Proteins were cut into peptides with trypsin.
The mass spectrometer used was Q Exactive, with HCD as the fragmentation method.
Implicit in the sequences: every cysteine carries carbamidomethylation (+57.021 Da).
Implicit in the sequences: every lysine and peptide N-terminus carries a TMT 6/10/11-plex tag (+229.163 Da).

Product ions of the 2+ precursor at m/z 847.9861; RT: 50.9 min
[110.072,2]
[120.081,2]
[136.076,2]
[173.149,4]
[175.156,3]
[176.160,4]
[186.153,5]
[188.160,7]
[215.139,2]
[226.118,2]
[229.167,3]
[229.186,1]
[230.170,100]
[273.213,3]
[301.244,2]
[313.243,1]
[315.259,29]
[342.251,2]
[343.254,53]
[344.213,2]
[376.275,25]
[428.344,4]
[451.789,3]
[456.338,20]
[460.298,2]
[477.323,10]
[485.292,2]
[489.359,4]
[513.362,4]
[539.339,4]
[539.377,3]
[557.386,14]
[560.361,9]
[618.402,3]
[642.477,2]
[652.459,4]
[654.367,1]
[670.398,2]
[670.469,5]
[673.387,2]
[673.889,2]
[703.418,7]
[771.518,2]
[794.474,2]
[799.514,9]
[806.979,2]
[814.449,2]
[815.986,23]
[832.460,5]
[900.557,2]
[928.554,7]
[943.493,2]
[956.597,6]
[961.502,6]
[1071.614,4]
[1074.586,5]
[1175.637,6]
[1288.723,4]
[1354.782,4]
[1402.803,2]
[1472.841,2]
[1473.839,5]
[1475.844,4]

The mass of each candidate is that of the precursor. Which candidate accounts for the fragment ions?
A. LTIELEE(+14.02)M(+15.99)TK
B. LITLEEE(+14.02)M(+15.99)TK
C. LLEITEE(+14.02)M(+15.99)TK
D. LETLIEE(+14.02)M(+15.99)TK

LITLEEE(+14.02)M(+15.99)TK, candidate B.

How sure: 90%
Fragment matches:
int. IT: 215.139
tag ion: 230.170
a1: 315.259
b1: 343.254
y1: 376.275
a2: 428.344
b2: 456.338
y2-NH3: 460.298
y2: 477.323
b3-H2O: 539.377
b3: 557.386
y3-CH4SO: 560.361
a4: 642.477
b4-H2O: 652.459
b4: 670.469
y4-CH4SO: 703.418
a5: 771.518
b5: 799.514
prec-CH4SO++: 815.986
y5-CH4SO: 832.460
a6: 900.557
b6: 928.554
y6-CH4SO: 961.502
b7: 1071.614
y7-CH4SO: 1074.586
y8-CH4SO: 1175.637
y9-CH4SO: 1288.723